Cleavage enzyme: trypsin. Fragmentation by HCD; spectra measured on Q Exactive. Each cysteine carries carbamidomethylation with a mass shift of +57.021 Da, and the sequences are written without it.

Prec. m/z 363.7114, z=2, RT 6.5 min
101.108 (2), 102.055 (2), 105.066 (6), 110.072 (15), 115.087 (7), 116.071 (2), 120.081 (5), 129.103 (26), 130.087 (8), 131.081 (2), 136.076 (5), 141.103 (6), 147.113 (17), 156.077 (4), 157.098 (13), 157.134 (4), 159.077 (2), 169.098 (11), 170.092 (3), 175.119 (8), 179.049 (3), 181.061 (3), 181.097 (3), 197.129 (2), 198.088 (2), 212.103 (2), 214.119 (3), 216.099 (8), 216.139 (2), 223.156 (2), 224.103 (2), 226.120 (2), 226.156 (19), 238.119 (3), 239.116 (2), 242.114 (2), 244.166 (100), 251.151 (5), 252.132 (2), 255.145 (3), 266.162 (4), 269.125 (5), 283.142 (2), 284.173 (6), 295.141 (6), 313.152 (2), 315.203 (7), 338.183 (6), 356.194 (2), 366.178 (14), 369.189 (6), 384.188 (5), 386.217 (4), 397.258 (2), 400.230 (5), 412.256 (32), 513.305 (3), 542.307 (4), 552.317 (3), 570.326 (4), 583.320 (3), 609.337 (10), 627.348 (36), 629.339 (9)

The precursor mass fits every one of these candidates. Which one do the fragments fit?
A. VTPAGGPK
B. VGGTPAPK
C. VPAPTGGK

VGGTPAPK, option B.

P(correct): 0.99
Assignments: y2 = 244.166, y7 = 627.348, y4 = 412.256, a2 = 129.103, y2-H2O = 226.156, y1 = 147.113, b2 = 157.098, int. PA = 169.098, y7-H2O = 609.337, int. GGT = 216.099, y1-NH3 = 130.087, y3 = 315.203, int. PA-CO = 141.103, y6 = 570.326, b3 = 214.119, y6-H2O = 552.317, y5 = 513.305, int. GGT-H2O = 198.088, int. GGTP = 313.152, int. GT = 159.077, imm K = 101.108, int. GT-CO = 131.081